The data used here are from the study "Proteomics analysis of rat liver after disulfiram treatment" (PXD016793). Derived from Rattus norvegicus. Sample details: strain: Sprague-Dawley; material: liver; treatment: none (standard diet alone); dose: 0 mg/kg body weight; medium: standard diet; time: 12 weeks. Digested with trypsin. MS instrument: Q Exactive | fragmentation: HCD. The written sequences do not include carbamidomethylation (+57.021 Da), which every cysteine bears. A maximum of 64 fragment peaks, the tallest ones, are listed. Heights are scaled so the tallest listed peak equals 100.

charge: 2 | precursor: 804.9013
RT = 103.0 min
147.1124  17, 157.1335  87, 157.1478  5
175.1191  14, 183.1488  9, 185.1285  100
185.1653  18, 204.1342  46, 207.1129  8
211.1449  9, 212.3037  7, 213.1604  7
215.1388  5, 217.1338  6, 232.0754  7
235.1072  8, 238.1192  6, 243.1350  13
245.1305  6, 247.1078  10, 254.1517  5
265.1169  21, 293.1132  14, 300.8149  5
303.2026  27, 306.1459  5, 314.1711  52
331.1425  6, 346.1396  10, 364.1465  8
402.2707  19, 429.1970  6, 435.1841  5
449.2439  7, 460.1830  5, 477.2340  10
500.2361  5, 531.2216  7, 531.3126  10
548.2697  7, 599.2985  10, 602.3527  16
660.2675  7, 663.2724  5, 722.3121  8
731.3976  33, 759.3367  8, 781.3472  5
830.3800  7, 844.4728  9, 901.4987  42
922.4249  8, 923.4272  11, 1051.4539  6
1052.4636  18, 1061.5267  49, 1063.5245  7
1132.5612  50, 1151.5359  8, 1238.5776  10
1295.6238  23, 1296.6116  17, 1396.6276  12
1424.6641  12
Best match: ALEYACGIEAEVVGK
Estimated confidence: near certain
Other candidates: nothing close
Modified residues: only the fixed ones | Elemental formula: C70H113N17O24S | Calculated mass: 1607.7865 Da | Error: +1.0 ppm | Intensity explained: 70% | Bond coverage: 13 of 14 | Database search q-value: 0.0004
Assigned peaks: 147.11 is y(1), 204.13 is y(2), 303.20 is y(3), 402.27 is y(4), 531.31 is y(5), 602.35 is y(6), 731.40 is y(7), 844.47 is y(8), 901.50 is y(9), 1061.53 is y(10), 1132.56 is y(11), 1295.62 is y(12), 1424.66 is y(13), 185.13 is b(2), 314.17 is b(3), 477.23 is b(4), 548.27 is b(5), 157.13 is a(2), 207.11 is int YA-CO, 215.14 is int LE-CO, 232.08 is int AC, 235.11 is int YA, 243.14 is int LE, 265.12 is int EY-CO, 293.11 is int EY, 331.14 is int CGI, 429.20 is int EAEV, 460.18 is int CGIE